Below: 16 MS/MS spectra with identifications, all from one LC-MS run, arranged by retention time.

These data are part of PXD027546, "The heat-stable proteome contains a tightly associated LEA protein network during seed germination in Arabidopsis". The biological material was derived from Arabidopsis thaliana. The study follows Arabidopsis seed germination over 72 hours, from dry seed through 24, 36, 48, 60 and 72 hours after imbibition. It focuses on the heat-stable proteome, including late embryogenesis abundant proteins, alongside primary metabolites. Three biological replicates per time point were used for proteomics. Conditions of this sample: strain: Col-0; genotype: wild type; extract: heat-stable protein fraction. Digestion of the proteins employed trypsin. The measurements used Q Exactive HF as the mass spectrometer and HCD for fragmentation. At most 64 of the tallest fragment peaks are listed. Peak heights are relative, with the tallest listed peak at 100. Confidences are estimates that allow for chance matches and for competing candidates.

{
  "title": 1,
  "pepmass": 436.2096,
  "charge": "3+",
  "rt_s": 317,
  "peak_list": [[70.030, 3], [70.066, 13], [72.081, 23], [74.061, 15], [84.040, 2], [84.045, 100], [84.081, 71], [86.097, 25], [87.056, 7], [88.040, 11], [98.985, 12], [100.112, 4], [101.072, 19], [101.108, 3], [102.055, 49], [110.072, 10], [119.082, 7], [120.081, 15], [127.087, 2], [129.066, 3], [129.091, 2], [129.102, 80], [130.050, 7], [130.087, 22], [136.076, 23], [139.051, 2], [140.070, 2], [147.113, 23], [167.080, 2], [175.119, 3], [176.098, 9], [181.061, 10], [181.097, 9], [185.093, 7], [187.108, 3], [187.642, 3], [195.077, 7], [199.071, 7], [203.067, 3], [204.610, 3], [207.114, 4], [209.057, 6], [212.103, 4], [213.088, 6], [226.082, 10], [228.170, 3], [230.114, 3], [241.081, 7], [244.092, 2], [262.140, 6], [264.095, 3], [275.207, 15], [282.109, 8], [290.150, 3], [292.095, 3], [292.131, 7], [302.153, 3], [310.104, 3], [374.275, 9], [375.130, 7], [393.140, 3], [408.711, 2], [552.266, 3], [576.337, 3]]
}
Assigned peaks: y1 +K 147.113, y1++ 74.061, y2 +K 275.207, y3 +V 374.275, y3++ 187.642, y5 +SD 576.337, b2 +EN 244.092, y1-H2O 129.102, y1-NH3 130.087, y7-NH3++ 408.711, b2-H2O 226.082, a1 102.055, imm V 72.081, imm E-H2O 84.045, imm K-NH3 84.081, imm N 87.056, imm D 88.040, imm Q 101.072, imm K 101.108
Rank 1: ENETQESDVKK, 0.95
Chemical formula: C52H87N15O24; Error: +1.6 ppm; Matched intensity: 63%; Bond coverage: 5 of 10; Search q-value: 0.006

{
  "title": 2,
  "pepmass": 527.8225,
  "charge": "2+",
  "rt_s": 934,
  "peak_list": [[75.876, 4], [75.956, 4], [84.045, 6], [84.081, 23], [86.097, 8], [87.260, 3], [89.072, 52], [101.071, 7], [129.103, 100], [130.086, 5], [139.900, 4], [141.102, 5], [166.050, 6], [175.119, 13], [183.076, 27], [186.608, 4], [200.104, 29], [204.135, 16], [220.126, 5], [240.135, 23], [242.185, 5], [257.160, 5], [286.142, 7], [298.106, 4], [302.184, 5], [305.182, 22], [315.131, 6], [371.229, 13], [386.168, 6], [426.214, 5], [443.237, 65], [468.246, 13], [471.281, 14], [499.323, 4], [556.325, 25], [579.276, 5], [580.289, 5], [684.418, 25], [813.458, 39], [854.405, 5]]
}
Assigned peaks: y1 +R 175.119, y5 443.237, y6 +L 556.325, y7 +K 684.418, y8 +E 813.458, y9++ +K 471.281, b2 +IK 242.185, b3 +E 371.229, b4 +K 499.323, y5-NH3 426.214, imm E-H2O 84.045, imm K-NH3 84.081, imm L/I 86.097
Rank 1: IKEKLPGGGR, 0.99
Chemical formula: C46H83N15O13; Error: +0.9 ppm; Matched intensity: 39%; Bond coverage: 6 of 9; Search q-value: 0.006

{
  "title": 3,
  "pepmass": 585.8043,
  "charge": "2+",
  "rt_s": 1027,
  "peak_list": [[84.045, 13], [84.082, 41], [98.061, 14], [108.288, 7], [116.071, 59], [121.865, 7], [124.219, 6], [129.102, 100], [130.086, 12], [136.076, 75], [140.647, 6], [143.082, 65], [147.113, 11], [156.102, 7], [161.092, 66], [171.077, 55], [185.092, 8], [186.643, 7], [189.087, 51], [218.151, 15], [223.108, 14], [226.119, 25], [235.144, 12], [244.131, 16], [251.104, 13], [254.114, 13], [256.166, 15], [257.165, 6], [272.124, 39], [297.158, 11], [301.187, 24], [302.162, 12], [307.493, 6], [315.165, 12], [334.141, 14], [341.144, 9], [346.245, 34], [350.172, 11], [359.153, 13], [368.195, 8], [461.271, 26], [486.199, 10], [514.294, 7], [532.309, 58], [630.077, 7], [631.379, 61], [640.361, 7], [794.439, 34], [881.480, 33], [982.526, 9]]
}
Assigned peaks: y1 +K 147.113, y2 +A 218.151, y3 +K 346.245, y4 +D 461.271, y5 +A 532.309, y6 +V 631.379, y7 +Y 794.439, y8 +S 881.480, y9 +T 982.526, b2 +ST 189.087, y1-H2O 129.102, y1-NH3 130.086, y5-H2O 514.294, b2-H2O 171.077, b3-H2O 272.124, b4-H2O 359.153, a2 161.092, internal SY-CO 223.108, internal DK 244.131, internal SY 251.104, internal ADK 315.165, internal SYV 350.172, imm K-NH3 84.082, imm Y 136.076
Rank 1: STTSYVADKAK, 0.99
Chemical formula: C50H83N13O19; Error: +1.0 ppm; Matched intensity: 68%; Bond coverage: 9 of 10; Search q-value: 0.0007; Organism: Arabidopsis thaliana

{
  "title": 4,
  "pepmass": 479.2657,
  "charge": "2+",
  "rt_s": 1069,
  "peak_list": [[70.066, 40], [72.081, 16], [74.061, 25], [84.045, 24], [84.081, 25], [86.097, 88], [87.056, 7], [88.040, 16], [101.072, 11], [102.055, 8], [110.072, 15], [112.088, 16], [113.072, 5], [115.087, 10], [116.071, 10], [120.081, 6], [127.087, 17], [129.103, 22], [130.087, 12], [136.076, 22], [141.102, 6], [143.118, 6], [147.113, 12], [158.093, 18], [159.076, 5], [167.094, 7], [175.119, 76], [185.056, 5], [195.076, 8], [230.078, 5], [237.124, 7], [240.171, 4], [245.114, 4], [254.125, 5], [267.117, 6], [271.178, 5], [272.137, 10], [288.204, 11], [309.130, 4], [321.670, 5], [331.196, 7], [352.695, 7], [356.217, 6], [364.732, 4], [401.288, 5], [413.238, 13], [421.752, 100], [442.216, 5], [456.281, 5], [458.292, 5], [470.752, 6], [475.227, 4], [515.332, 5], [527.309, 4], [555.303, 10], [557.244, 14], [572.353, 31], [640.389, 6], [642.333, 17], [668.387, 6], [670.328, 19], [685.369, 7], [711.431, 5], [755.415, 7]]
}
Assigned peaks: y1 +R 175.119, y2 +I 288.204, y3 +I 401.288, y4 +N 515.332, y5 +G 572.353, y6++ +R 364.732, y7++ +N 421.752, b2 +DN 230.078, b5 +RGN 557.244, b6 +I 670.328, y1-NH3 158.093, y2-NH3 271.178, y6-NH3 711.431, y6-NH3++ 356.217, y7-NH3++ 413.238, a1 88.040, a6 642.333, precursor-NH3++ 470.752, internal NRGN 442.216, imm L/I 86.097, imm N 87.056, imm R-NH3 112.088
Rank 1: DNRGNIIR, 0.99
Chemical formula: C38H68N16O13; Error: +1.7 ppm; Matched intensity: 52%; Bond coverage: 7 of 7; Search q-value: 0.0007

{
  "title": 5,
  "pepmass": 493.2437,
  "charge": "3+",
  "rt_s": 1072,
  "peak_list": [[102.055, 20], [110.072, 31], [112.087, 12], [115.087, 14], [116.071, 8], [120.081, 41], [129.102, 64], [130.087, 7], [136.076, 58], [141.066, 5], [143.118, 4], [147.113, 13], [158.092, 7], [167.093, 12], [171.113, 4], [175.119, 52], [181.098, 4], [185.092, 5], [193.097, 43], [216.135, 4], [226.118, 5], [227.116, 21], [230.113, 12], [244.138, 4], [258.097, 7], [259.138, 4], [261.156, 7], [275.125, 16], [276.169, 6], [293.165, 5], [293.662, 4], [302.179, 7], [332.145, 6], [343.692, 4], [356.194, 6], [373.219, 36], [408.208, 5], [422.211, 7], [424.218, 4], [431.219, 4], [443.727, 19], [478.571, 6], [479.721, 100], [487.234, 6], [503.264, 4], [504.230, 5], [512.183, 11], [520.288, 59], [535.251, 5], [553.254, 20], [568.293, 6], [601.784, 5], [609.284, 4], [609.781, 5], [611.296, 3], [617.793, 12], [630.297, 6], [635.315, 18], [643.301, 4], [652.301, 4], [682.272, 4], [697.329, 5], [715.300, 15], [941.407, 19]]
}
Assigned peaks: y1 +R 175.119, y2 +T 276.169, y3 +P 373.219, y4 +F 520.288, y5 +D 635.315, y10++ 617.793, b2 +SR 244.138, b5++ +QGR 293.165, b7++ +EE 422.211, b8++ +D 479.721, b9++ +F 553.254, b10++ +P 601.784, b11++ +T 652.301, y1-NH3 158.092, y2-NH3 259.138, y3-NH3 356.194, y4-NH3 503.264, y10-NH3++ 609.284, b2-NH3 227.116, b5-NH3 568.293, b6-NH3 697.329, b8-NH3 941.407, b11-H2O++ 643.301, precursor-H2O+++ 487.234, imm E 102.055, imm R-NH3 112.087, imm F 120.081, y10-NH3++ 13C 609.781
Rank 1: SRQGREEDFPTR, 0.99
Chemical formula: C60H96N22O22; Error: +1.6 ppm; Matched intensity: 53%; Bond coverage: 7 of 11; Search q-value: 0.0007

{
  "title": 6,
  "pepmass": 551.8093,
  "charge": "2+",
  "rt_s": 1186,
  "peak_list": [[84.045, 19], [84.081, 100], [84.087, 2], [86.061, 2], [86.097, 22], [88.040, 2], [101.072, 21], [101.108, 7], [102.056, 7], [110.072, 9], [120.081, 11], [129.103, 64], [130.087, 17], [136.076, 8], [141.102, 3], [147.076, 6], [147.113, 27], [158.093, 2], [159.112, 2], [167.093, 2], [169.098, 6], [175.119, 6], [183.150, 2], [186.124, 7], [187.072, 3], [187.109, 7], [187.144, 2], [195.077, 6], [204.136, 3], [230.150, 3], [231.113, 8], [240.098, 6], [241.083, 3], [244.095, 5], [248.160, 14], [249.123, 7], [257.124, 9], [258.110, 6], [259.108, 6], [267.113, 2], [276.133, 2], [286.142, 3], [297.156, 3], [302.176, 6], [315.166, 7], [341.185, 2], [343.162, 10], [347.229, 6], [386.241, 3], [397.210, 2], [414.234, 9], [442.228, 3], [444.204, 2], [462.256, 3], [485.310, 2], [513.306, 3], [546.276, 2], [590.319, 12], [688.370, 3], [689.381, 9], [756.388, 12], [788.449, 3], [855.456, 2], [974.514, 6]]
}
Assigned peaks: y1 +K 147.113, y2 +T 248.160, y3 +V 347.229, y4 +D 462.256, y6 +GA 590.319, y7 +V 689.381, y8 +V 788.449, y10 +GE 974.514, b2 +KG 186.124, b3 +E 315.166, b4 +V 414.234, b5 +V 513.306, b8 +GAD 756.388, b9 +V 855.456, y1-H2O 129.103, y1-NH3 130.087, y2-H2O 230.150, b2-NH3 169.098, b3-H2O 297.156, b4-NH3 397.210, a1 101.108, a4 386.241, a5 485.310, internal GEV 286.142, internal VGAD 343.162, imm E-H2O 84.045, imm K-NH3 84.081, imm D 88.040, imm E 102.056
Rank 1: KGEVVGADVTK, 0.99
Chemical formula: C47H83N13O17; Error: +1.0 ppm; Matched intensity: 66%; Bond coverage: 9 of 10; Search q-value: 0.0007; Organism: Arabidopsis thaliana

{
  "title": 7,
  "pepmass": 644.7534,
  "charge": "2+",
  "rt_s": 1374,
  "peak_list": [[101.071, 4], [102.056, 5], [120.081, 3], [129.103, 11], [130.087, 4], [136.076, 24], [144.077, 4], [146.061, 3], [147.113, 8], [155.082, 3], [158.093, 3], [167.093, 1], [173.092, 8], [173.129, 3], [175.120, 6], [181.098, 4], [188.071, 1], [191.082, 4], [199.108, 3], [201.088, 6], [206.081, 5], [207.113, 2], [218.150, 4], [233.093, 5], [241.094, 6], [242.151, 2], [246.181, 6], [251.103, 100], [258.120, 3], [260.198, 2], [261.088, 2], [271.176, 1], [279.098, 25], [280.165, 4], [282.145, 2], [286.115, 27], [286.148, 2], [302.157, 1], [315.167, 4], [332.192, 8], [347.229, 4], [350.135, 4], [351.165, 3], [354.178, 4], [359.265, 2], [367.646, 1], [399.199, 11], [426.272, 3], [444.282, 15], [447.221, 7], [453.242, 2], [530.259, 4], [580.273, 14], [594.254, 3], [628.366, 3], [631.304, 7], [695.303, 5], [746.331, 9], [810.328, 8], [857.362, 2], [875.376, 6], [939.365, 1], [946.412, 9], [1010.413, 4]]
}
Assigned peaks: y1 +K 147.113, y2 +A 218.150, y3 +N 332.192, y4 +D 447.221, y5 +M[Oxidation] 594.254, y6 +T 695.303, y7 +D 810.328, y8 +E 939.365, y9 +A 1010.413, b2 +DY 279.098, b3 +A 350.135, y1-H2O 129.103, y1-NH3 130.087, y3-NH3 315.167, y5-CH4SO 530.259, y6-CH4SO 631.304, y7-CH4SO 746.331, y8-CH4SO 875.376, y9-CH4SO 946.412, b2-H2O 261.088, a2 251.103, internal AE-CO 173.092, internal AE 201.088, imm E 102.056, imm Y 136.076
Rank 1: DYAEDTM[Oxidation]DNAK, 0.99
Chemical formula: C51H77N13O24S; Error: -0.2 ppm; Matched intensity: 61%; Bond coverage: 9 of 10; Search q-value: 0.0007

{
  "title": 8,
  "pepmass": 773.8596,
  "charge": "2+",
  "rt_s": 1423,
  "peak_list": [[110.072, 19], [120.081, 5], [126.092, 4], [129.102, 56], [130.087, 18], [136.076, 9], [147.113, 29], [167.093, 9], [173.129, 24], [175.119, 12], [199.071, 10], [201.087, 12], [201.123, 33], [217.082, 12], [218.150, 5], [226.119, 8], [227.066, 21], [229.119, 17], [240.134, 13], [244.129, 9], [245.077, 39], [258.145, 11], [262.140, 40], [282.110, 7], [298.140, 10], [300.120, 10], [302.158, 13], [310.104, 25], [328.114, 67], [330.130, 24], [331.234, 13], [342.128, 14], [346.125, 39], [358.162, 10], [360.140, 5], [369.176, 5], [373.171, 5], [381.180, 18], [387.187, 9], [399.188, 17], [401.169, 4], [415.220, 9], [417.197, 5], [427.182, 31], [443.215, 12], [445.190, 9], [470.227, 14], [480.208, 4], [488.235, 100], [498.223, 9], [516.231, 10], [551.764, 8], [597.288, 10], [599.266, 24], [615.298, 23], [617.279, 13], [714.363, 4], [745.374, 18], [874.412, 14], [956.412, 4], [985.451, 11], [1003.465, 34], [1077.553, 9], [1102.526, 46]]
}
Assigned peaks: y1 +K 147.113, y2 +D 262.140, y4 +PE 488.235, y5 +E 617.279, y6 +K 745.374, y7 +E 874.412, y8 +E 1003.465, y9 +V 1102.526, y9++ 551.764, b2 +ED 245.077, b3 +T 346.125, b4 +V 445.190, y1-H2O 129.102, y1-NH3 130.087, y2-H2O 244.129, y3-H2O 373.171, y4-H2O 470.227, y5-H2O 599.266, y8-H2O 985.451, b2-H2O 227.066, b3-H2O 328.114, b4-H2O 427.182, a2 217.082, a4 417.197, internal TV-CO 173.129, internal TV 201.123, internal VE 229.119, internal EK-H2O 240.134, internal EK 258.145, internal PED 342.128, internal VEE 358.162, internal EEK-H2O 369.176, internal EEK 387.187, internal DTVV 415.220, internal EEKE 516.231
Rank 1: EDTVVEEKEPEDK, 0.99
Chemical formula: C64H103N15O29; Error: +0.0 ppm; Matched intensity: 72%; Bond coverage: 10 of 12; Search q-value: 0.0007; Organism: Arabidopsis thaliana

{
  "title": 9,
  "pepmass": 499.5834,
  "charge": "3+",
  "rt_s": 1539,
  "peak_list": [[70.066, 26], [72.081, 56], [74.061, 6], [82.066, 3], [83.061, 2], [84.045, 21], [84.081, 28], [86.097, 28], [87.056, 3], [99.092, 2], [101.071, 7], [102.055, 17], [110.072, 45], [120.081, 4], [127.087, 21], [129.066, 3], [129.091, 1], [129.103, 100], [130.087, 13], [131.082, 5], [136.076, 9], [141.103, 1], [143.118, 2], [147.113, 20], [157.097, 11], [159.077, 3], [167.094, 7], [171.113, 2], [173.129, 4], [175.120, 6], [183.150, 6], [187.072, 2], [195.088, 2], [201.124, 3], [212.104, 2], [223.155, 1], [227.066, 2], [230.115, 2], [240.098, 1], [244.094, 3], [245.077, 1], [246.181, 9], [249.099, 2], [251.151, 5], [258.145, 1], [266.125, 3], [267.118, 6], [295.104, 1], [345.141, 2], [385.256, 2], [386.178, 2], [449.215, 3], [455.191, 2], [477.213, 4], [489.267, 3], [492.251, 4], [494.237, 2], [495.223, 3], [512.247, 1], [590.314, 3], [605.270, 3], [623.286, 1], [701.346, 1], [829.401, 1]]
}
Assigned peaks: y1 +K 147.113, y1++ 74.061, y2 +V 246.181, y5 +GGE 489.267, y6 +T 590.314, y9++ +HQQ 492.251, b2 +GV 157.097, y1-NH3 130.087, y7-NH3 701.346, y8-NH3 829.401, a2 129.103, a3 258.145, internal TG-CO 131.082, internal TG 159.077, internal GE 187.072, internal QT-H2O 212.104, internal LH-CO 223.155, internal ED-H2O 227.066, internal QT 230.115, internal GGE 244.094, internal ED 245.077, internal LH 251.151, internal HQ 266.125, internal TGGE 345.141, internal DLHQ 494.237, internal EDLH 495.223, imm V 72.081, imm E-H2O 84.045, imm K-NH3 84.081, imm L/I 86.097, imm Q 101.071, imm E 102.055, imm H 110.072
Rank 1: GVEDLHQQTGGEVK, 0.90
Chemical formula: C62H101N19O24; Error: +1.1 ppm; Matched intensity: 76%; Bond coverage: 6 of 13; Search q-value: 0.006; Organism: Arabidopsis thaliana

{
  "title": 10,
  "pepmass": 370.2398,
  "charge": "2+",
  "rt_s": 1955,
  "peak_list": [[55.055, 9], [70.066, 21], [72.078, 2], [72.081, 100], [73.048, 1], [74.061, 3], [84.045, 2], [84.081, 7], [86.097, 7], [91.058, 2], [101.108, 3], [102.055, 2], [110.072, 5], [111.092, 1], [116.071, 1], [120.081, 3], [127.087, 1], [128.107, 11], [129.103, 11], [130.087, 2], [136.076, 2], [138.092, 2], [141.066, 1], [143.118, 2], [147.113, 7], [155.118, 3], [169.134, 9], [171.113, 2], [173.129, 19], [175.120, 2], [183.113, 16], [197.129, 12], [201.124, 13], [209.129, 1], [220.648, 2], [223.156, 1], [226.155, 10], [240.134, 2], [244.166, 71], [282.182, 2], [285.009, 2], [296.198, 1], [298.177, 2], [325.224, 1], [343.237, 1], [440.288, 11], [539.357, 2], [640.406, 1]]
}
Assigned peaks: y1 +K 147.113, y2 +P 244.166, y3 +V 343.237, y4 +P 440.288, y4++ 220.648, y5 +V 539.357, y6 +T 640.406, b2 +VT 201.124, y1-H2O 129.103, y1-NH3 130.087, y2-H2O 226.155, y3-H2O 325.224, b2-H2O 183.113, b3-H2O 282.182, a2 173.129, internal VP-CO 169.134, internal VP 197.129, internal VPV 296.198, internal TVP 298.177, imm P 70.066, imm V 72.081, imm T 74.061, imm K-NH3 84.081, imm K 101.108
Rank 1: VTVPVPK, 0.99
Chemical formula: C35H62N8O9; Error: +1.4 ppm; Matched intensity: 83%; Bond coverage: 6 of 6; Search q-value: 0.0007

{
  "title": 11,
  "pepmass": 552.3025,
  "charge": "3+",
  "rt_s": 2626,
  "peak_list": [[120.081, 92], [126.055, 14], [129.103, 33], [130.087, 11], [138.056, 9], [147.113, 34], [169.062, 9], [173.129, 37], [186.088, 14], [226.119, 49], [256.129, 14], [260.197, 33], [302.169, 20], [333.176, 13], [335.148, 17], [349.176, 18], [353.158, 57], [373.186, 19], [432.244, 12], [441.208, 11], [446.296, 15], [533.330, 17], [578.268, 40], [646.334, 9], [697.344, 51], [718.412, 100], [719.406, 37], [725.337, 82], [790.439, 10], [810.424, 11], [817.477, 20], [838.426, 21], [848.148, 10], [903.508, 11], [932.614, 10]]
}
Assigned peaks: y1 +K 147.113, y2 +L 260.197, y4 +SV 446.296, y5 +S 533.330, y7 +GQ 718.412, y8 +V 817.477, b3 +TNH 353.158, b5 +PQ 578.268, b6 +F 725.337, b7 +L 838.426, y1-H2O 129.103, y1-NH3 130.087, b3-H2O 335.148, a6 697.344, a7 810.424, internal GQ 186.088, internal PQ 226.119, internal PQF 373.186, imm F 120.081
Rank 1: TNHPQFLVGQSSVLK, 0.99
Chemical formula: C74H119N21O22; Error: +1.1 ppm; Matched intensity: 75%; Bond coverage: 9 of 14; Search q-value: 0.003

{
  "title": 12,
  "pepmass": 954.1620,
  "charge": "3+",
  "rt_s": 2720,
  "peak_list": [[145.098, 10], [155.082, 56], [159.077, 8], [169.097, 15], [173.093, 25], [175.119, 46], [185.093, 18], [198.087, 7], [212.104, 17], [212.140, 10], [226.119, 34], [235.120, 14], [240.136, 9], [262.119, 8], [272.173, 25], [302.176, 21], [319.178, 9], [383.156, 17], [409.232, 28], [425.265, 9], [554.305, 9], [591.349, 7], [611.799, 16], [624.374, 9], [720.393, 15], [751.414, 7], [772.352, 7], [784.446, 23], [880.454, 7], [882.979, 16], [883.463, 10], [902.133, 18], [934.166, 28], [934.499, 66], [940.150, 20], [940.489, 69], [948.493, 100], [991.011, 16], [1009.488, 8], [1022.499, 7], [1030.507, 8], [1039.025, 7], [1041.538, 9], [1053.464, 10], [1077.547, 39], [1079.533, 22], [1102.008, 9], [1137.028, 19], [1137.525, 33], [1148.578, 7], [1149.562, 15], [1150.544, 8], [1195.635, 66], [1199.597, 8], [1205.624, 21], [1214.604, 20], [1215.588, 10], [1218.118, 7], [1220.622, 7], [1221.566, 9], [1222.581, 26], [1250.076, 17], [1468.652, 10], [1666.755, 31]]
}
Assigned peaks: y1 +R 175.119, y2 +P 272.173, y3 +H 409.232, y5 +WR 751.414, y6 +E 880.454, y7 +E 1009.488, y16++ 1039.025, b2 +GP 155.082, b7 784.446, b11++ 624.374, b15++ 882.979, b17++ +SE 991.011, b19++ +EW 1148.578, y11-NH3 1468.652, y16-NH3++ 1030.507, b20-NH3++ 1218.118, precursor-NH3+++ 948.493
Rank 1: GPFQVVRPPLRQPYESEEWRHPR, 0.99
Chemical formula: C130H194N40O34; Error: -1.4 ppm; Matched intensity: 30%; Bond coverage: 11 of 22; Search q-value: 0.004

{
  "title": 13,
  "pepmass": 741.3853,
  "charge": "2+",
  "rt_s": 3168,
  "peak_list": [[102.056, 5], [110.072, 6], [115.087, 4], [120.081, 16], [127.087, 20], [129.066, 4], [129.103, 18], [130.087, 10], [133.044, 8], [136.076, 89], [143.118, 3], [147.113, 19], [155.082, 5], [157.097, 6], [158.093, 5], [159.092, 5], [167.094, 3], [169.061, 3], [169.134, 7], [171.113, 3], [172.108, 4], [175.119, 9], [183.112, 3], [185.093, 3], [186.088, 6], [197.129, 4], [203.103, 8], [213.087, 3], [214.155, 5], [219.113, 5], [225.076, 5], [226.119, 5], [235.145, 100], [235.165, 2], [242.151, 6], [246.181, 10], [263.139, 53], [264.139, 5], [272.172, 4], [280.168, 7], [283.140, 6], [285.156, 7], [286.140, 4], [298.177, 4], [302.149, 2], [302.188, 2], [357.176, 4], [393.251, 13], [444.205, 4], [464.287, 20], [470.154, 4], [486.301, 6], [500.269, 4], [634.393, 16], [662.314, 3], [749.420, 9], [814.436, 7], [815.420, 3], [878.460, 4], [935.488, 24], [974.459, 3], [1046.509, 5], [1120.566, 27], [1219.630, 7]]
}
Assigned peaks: y1 +K 147.113, y2 +V 246.181, y3 +F 393.251, y4 +A 464.287, y6 +GI 634.393, y7 +D 749.420, y8 +E 878.460, y9 +G 935.488, y11 +GQ 1120.566, y12 +V 1219.630, b2 +VY 263.139, y1-H2O 129.103, y1-NH3 130.087, y10-NH3 1046.509, a2 235.145, internal GI-CO 143.118, internal VG 157.097, internal GQ-CO 158.093, internal GI 171.113, internal GQ 186.088, internal AF 219.113, internal GIA 242.151, internal VGQ 285.156, internal DGI 286.140, internal DGIA 357.176, imm E 102.056, imm F 120.081, imm Y 136.076
Rank 1: VYVGQGEDGIAFVK, 0.99
Chemical formula: C68H104N16O21; Error: -0.1 ppm; Matched intensity: 73%; Bond coverage: 10 of 13; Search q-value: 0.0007

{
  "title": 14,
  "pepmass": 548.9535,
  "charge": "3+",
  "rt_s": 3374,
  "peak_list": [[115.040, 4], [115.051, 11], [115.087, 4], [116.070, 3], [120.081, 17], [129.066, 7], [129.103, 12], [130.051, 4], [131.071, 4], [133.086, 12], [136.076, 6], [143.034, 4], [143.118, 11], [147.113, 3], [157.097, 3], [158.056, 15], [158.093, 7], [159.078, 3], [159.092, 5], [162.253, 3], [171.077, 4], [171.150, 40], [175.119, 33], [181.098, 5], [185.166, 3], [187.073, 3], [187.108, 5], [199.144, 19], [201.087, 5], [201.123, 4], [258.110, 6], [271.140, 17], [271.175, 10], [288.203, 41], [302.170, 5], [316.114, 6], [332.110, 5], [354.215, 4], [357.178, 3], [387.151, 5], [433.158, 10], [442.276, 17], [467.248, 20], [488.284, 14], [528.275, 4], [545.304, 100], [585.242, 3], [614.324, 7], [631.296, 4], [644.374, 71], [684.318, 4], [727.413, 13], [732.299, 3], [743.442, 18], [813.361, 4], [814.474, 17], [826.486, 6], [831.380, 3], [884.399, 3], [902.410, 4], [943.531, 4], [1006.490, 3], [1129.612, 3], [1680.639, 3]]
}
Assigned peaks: y1 +R 175.119, y2 +L 288.203, y4 +AE 488.284, y5 +G 545.304, y6 +V 644.374, y7 +V 743.442, y8 +A 814.474, y9 +E 943.531, b2 +VV 199.144, b6 631.296, b8 +AE 831.380, b9 +A 902.410, y1-NH3 158.093, y2-NH3 271.175, y5-NH3 528.275, b7-H2O 684.318, b8-H2O 813.361, b9-H2O 884.399, a2 171.150, internal GA 129.066, internal VG-CO 129.103, internal VG 157.097, internal DA-CO 159.078, internal DA 187.073, internal AE 201.087, internal VT 201.123, internal GAE 258.110, internal EDA 316.114, internal SED 332.110, internal VGAE 357.178, internal DAEA 387.151, internal TSED 433.158
Rank 1: VVTSEDAEAVVGAELR, 0.99
Chemical formula: C69H117N19O27; Error: +1.2 ppm; Matched intensity: 68%; Bond coverage: 10 of 15; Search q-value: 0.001

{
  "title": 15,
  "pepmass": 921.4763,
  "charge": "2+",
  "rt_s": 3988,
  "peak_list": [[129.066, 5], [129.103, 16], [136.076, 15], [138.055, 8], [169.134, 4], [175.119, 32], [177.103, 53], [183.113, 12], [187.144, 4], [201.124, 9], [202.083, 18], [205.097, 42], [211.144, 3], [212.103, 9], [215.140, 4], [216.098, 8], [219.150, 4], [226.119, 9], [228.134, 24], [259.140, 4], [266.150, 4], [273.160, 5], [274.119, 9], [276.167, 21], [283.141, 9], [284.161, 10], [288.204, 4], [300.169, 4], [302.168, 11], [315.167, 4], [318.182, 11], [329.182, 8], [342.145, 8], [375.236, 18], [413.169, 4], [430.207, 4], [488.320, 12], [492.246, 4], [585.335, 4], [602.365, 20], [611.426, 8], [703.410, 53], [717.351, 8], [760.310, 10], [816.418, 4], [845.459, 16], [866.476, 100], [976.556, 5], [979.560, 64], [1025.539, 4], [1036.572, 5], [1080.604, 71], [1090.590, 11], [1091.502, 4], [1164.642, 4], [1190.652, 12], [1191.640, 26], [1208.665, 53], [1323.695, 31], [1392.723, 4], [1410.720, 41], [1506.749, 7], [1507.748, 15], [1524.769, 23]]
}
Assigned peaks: y1 +R 175.119, y2 +T 276.167, y3 +V 375.236, y4 +L 488.320, y5 +N 602.365, y6 +T 703.410, y7 +Y 866.476, y8 +L 979.560, y9 +T 1080.604, y10 +Q 1208.665, y11 +D 1323.695, y12 +S 1410.720, y13 +N 1524.769, b2 +GF 205.097, b3 +L 318.182, y2-NH3 259.140, y5-NH3 585.335, y10-H2O 1190.652, y10-NH3 1191.640, y12-H2O 1392.723, y13-H2O 1506.749, y13-NH3 1507.748, b3-H2O 300.169, a2 177.103, internal VT-H2O 183.113, internal TL-CO 187.144, internal VT 201.124, internal NS 202.083, internal TL 215.140, internal TN 216.098, internal LN 228.134, internal LNS 315.167, internal TNL 329.182, internal LYTN 492.246, imm Y 136.076
Rank 1: GFLNSDQTLYTNLVTR, 0.99
Chemical formula: C81H128N22O27; Error: +3.3 ppm; Matched intensity: 80%; Bond coverage: 14 of 15; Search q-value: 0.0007

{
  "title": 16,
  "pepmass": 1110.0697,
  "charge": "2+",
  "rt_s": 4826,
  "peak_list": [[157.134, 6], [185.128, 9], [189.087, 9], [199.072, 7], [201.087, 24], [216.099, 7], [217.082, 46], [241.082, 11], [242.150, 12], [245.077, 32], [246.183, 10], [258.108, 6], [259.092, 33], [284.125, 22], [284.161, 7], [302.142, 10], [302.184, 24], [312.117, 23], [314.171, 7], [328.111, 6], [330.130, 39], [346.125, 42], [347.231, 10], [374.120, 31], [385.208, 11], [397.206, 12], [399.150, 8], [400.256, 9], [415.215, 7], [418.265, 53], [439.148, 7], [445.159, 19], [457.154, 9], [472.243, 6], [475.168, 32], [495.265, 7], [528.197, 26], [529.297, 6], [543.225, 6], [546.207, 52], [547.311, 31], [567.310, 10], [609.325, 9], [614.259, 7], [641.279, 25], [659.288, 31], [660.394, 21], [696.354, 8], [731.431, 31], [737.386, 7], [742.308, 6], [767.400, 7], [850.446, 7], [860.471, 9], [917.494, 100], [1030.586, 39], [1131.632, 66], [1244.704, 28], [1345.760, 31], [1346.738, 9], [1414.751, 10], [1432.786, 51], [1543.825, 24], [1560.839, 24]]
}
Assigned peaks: y2 +VK 246.183, y3 +T 347.231, y4 +A 418.265, y5 +E 547.311, y6 +L 660.394, y7 +A 731.431, y8 +E 860.471, y9 +G 917.494, y10 +I 1030.586, y11 +T 1131.632, y12 +I 1244.704, y13 +T 1345.760, y14 +S 1432.786, y15 +Q 1560.839, b2 +TD 217.082, b3 +E 346.125, b4 +E 475.168, b5 +A 546.207, b6 +L 659.288, y4-H2O 400.256, y5-H2O 529.297, y14-H2O 1414.751, y15-NH3 1543.825, b2-H2O 199.072, b3-H2O 328.111, b4-H2O 457.154, b5-H2O 528.197, b6-H2O 641.279, a2 189.087, internal AL-CO 157.134, internal AL 185.128, internal EA 201.087, internal QS 216.099, internal EE-H2O 241.082, internal LQ 242.150, internal DE 245.077, internal GEA 258.108, internal EE 259.092, internal EEA-H2O 312.117, internal EAL 314.171, internal EEA 330.130, internal DEE 374.120, internal ALEA 385.208, internal DEEA 445.159
Rank 1: TDEEALQSTITIGEALEATVK, 0.99
Chemical formula: C94H159N23O38; Error: +1.4 ppm; Matched intensity: 86%; Bond coverage: 18 of 20; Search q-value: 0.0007